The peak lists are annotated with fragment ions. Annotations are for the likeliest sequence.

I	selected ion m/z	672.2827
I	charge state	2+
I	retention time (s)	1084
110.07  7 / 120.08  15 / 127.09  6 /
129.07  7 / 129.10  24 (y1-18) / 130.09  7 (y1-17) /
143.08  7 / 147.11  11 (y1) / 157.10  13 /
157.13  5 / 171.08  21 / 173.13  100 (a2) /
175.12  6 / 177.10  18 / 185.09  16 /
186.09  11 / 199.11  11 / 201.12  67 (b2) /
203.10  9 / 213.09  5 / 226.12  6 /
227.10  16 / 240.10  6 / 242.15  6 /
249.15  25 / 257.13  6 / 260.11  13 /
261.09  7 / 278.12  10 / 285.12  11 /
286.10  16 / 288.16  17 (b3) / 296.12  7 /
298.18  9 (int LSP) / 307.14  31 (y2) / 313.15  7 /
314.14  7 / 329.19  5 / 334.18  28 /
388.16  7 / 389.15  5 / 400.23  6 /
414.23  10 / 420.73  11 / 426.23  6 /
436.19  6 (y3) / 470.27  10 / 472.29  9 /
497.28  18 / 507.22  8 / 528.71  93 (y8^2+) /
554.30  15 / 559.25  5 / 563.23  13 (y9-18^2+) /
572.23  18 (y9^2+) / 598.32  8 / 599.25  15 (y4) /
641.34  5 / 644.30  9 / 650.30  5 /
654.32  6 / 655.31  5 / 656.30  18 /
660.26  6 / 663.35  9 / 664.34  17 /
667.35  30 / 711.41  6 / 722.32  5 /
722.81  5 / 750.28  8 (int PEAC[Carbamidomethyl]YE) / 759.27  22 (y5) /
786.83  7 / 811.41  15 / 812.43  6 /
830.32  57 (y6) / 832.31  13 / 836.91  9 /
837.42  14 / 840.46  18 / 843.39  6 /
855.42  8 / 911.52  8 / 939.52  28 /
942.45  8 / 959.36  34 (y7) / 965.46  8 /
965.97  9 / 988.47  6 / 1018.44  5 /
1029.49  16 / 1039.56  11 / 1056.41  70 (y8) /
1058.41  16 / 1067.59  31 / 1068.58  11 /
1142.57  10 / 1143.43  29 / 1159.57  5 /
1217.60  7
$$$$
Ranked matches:
#1 SLSPEAC[Carbamidomethyl]YEC[Carbamidomethyl]K, secure, 99%
Mods: carbamidomethylation on C7 and carbamidomethylation on C10
Formula: C55H86N14O21S2
Theoretical neutral mass: 1342.5533 Da
Precursor mass error: -1.9 ppm
Backbone bonds with an ion: 9 of 10
Protein match: Fibrillin-1 (Fbn1, A6HPX0)
Cleavage: one end was not made by the enzyme

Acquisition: Species: Rattus norvegicus. The sample: material: decellularized polycaprolactone fiber reinforced biotube. The digestion used trypsin. The instrument in this experiment was Orbitrap Fusion; ions were fragmented by HCD.